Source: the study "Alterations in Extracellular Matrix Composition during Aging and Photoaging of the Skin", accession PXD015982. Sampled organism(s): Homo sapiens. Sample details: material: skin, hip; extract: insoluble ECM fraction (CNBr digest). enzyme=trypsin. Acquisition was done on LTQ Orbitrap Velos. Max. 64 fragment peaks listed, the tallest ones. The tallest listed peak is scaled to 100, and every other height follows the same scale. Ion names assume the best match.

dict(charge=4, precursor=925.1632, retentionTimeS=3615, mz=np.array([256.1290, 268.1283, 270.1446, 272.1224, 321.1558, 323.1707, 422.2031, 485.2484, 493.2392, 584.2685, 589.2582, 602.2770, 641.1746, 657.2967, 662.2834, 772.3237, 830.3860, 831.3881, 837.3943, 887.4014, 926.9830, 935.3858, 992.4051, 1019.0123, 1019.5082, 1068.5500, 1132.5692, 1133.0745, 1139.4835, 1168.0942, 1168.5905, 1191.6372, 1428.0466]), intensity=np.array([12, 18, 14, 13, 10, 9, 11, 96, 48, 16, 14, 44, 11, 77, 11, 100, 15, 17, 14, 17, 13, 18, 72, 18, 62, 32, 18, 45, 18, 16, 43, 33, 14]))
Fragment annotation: none
Best candidate: unidentified
Neutral mass: 3696.624 Da